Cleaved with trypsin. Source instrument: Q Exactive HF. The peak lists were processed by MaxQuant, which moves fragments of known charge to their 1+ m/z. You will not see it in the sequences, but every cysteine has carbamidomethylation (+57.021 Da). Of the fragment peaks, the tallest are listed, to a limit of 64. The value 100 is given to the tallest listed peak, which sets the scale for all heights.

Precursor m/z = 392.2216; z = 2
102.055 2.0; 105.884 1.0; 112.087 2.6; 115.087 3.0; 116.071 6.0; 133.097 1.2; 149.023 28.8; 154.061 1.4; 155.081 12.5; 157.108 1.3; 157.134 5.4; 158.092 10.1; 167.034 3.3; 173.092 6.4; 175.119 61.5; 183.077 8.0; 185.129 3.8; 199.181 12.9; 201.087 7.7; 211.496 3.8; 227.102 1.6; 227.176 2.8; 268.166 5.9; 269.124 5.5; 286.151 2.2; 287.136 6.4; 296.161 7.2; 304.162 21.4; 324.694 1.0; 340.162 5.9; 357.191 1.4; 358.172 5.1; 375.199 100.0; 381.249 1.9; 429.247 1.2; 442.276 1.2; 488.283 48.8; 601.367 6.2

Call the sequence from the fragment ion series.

The neutral mass calculated from the precursor m/z 392.2216 and charge 2+ is 782.429 Da.

The y series is read from the C-terminus and starts from water plus a proton (19.018):
y1 175.119: +156.101 = R
y2 304.162: +129.043 = E
y3 375.199: +71.037 = A
y4 488.283: +113.084 = L/I
y5 601.367: +113.084 = L/I
Subtracting the last y ion from MH+: 182.07 = a gap of unknown composition

b ladder (N-terminus first), start = proton (1.007):
b(n) 183.077: +182.070 = a gap of unknown composition
b(n) 296.161: +113.084 = L/I

What the steps support is <gap 182.070>LLAER; they leave the rest open. L = Leu or Ile.

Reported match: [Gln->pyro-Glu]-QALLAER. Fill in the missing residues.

The gap of 182.070 is [Gln->pyro-Glu]-QA, calculated 182.069.
Whole peptide: calculated 782.429 Da, measured 782.429.

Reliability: 99%
What each peak is: y1+ at 175.12 | y2+ at 304.16 | y3+ at 375.20 | y4+ at 488.28 | y5+ at 601.37 | b2+ at 183.08 | b3+ at 296.16 | y1-H2O+ at 157.11 | y1-NH3+ at 158.09 | y2-H2O+ at 286.15 | y2-NH3+ at 287.14 | y3-H2O+ at 357.19 | y3-NH3+ at 358.17 | a2+ at 155.08 | a3+ at 268.17 | internal AL-CO at 157.13 | internal AE-CO at 173.09 | internal AL at 185.13 | internal LL-CO at 199.18 | internal AE at 201.09 | internal LL at 227.18 | Imm-E at 102.06 | Imm-R-NH3 at 112.09